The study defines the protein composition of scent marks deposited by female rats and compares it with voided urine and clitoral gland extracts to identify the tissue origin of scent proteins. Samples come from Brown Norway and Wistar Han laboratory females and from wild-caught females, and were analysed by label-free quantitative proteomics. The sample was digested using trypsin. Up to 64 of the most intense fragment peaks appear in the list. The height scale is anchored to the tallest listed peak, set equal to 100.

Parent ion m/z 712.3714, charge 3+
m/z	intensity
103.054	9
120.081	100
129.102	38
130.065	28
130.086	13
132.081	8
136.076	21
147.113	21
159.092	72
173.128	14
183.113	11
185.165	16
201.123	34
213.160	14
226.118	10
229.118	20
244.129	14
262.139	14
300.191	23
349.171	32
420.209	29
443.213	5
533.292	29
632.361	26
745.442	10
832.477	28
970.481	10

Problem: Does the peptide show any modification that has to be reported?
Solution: No.

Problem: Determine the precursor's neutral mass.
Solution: Multiplying (m/z − 1.00728) by 3 gives a neutral mass of 2134.092 Da.

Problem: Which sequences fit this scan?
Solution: LDVDKLNGDWFSIVLASDK, probability 99%

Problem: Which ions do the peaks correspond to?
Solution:
mz,ion
120.081,immonium F
129.102,y1-H2O
130.086,y1-NH3
147.113,y1
159.092,immonium W
185.165,internal IV-CO
201.123,a2
213.160,internal IV
229.118,b2
244.129,y2-H2O
262.139,y2
300.191,a3
349.171,y3
420.209,y4
443.213,b4
533.292,y5
632.361,y6
745.442,y7
832.477,y8
970.481,b9

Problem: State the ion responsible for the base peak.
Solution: m/z 120.081: immonium F, the immonium ion of phenylalanine.

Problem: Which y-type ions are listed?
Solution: y1, y2, y3, y4, y5, y6, y7 and y8.

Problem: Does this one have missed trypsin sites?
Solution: 1 left uncut: after K5.

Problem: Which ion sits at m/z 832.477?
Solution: At m/z 832.477 the ion is y8, which denotes the last 8 residues (SIVLASDK), charge 1+.